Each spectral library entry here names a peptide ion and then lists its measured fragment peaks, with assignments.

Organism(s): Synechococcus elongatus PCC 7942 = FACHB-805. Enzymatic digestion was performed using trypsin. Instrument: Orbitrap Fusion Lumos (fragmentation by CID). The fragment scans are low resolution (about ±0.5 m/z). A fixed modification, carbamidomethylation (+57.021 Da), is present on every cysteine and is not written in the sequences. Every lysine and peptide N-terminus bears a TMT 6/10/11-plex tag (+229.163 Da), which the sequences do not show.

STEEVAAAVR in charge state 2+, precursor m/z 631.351
- (230.15,17)
- (303.17,13)
- (376.29,12)
- (388.31,20)
- (416.00,15)
- (423.75,27)
- (459.40,24)
- (472.62,13)
- (482.35,21)
- (487.37,19) = y5+
- (517.36,60)
- (518.36,21)
- (519.49,31) = a3+
- (531.59,12)
- (544.51,14)
- (547.38,26) = b3+
- (574.73,13)
- (583.67,20)
- (586.45,61) = y6+
- (587.46,27) = y6+ iso1
- (595.48,13)
- (598.42,16)
- (599.62,15)
- (600.44,31)
- (601.56,12)
- (602.45,44)
- (603.39,21)
- (604.63,14)
- (609.22,34)
- (610.06,32)
- (612.32,33)
- (613.39,65)
- (614.44,30)
- (615.58,23)
- (616.52,15)
- (618.74,39)
- (619.63,21)
- (621.66,71)
- (622.54,100) = precursor-H2O++
- (623.48,15)
- (624.75,13)
- (664.83,13)
- (676.39,39) = b4+
- (677.42,14) = b4+ iso1
- (708.66,32)
- (715.45,26) = y7+
- (775.47,26) = b5+
- (776.45,13) = b5+ iso1
- (802.84,13)
- (810.19,17)
- (844.59,16) = y8+
- (846.52,21) = b6+
- (917.52,28) = b7+
- (945.49,20) = y9+
- (988.55,43) = b8+
- (989.61,18) = b8+ iso1
- (1032.55,18)
- (1087.67,23) = b9+
- (1103.68,15)
- (1104.62,37)
- (1105.73,30)
- (1106.60,35)
- (1107.61,30)
- (1108.69,12)
Conf.: very high, 99%

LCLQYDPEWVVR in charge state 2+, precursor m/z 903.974
- (343.32,2) = b1+
- (503.29,4) = b2+
- (504.40,1) = b2+ iso1
- (559.42,9) = y4+
- (560.42,3) = y4+ iso1
- (588.50,1)
- (616.48,3) = b3+
- (617.47,1) = b3+ iso1
- (716.53,1)
- (717.71,1)
- (744.53,6) = b4+
- (745.50,2) = b4+ iso1
- (767.58,2)
- (768.51,2)
- (769.37,1)
- (785.52,100) = y6+
- (786.50,42) = y6+ iso1
- (787.50,10)
- (788.54,2)
- (858.40,1)
- (859.35,2)
- (860.55,1)
- (871.63,1)
- (872.94,1)
- (875.67,1)
- (881.74,1)
- (882.73,2)
- (883.77,2)
- (885.77,2)
- (886.64,4)
- (887.78,5)
- (888.82,2)
- (894.81,1)
- (895.67,2)
- (924.60,1)
- (1005.61,1)
- (1006.78,1)
- (1021.73,4)
- (1022.62,86) = b6+
- (1023.59,43) = b6+ iso1
- (1024.58,14)
- (1025.61,3)
- (1063.59,3) = y8+
- (1064.61,2) = y8+ iso1
- (1191.66,2) = y9+
- (1192.75,1) = y9+ iso1
- (1248.67,6) = b8+
- (1249.67,3) = b8+ iso1
- (1250.66,2)
- (1304.77,1)
- (1305.84,1)
- (1434.93,1)
- (1435.83,2)
- (1464.77,3) = y11+
- (1465.74,2) = y11+ iso1
- (1632.96,1)
- (1633.90,1)
- (1650.87,2)
- (1651.92,2)
- (1652.88,1)
- (1653.89,1)
Conf.: very high, 99%

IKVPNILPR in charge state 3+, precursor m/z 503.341
- (175.09,10) = y1+
- (230.26,22)
- (255.14,10) = y2-NH3+
- (315.36,8) = a1+
- (336.71,9)
- (343.11,15) = b1+
- (344.14,7)
- (347.34,6)
- (350.80,32) = b2++
- (376.35,24)
- (377.93,6)
- (386.47,30)
- (399.53,7)
- (400.42,61) = b3++
- (401.28,8)
- (432.53,6)
- (433.48,13)
- (446.63,7)
- (447.36,10)
- (448.56,7)
- (457.36,7)
- (467.42,8)
- (468.34,6)
- (469.30,10)
- (470.25,12)
- (472.05,8)
- (473.29,15)
- (474.41,10)
- (475.36,12)
- (480.96,18)
- (482.13,10)
- (483.05,7)
- (484.29,23)
- (485.34,30)
- (486.33,25)
- (487.37,31)
- (488.65,19)
- (491.47,11)
- (492.44,11)
- (493.54,17)
- (494.34,12)
- (497.57,9)
- (531.07,8)
- (548.54,23)
- (562.36,35) = b6++
- (563.15,15)
- (583.31,21) = y8++
- (584.05,10)
- (604.77,10)
- (619.08,55) = b7++
- (639.96,15)
- (668.35,7)
- (675.80,100)
- (676.71,80)
- (677.60,40)
- (682.44,7) = b2-H2O+
- (709.54,41) = y6+
- (710.56,13) = y6+ iso1
- (829.66,6)
- (846.58,11)
- (847.64,11)
- (848.53,11)
- (849.54,11)
- (850.60,7)
Conf.: very high, 99%